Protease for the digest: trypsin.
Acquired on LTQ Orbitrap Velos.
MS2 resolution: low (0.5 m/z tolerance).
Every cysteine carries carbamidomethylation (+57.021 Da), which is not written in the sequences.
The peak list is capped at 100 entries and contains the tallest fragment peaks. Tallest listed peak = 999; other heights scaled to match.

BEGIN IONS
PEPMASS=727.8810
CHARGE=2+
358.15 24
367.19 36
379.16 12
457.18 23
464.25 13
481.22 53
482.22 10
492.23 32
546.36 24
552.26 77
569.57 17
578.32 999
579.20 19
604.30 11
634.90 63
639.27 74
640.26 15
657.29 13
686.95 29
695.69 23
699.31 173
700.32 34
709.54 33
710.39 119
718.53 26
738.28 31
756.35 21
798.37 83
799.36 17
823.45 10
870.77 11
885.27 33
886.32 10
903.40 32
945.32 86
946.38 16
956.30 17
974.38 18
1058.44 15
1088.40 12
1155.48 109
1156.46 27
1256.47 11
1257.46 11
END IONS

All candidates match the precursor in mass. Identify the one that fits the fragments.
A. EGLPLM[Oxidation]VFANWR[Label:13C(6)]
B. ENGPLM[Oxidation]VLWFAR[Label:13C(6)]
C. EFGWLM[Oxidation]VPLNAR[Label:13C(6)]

Choice A, EGLPLM[Oxidation]VFANWR[Label:13C(6)]. The counts of b and y ions that match are 15 for A, 2 for B and 0 for C.

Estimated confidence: 99%
Fragment matches: 367.19 is y2 | 481.22 is y3 | 552.26 is y4 | 699.31 is y5 | 798.37 is y6 | 945.32 is y7 | 1155.48 is y9 | 578.32 is y9^2+ | 634.90 is y10^2+ | 657.29 is b6 | 756.35 is b7 | 903.40 is b8 | 379.16 is b4-H2O | 492.23 is b5-H2O | 639.27 is b6-H2O | 738.28 is b7-H2O | 885.27 is b8-H2O | 640.26 is b6-H2O 13C | 700.32 is y5 13C | 799.36 is y6 13C | 886.32 is b8-H2O 13C | 946.38 is y7 13C | 1156.46 is y9 13C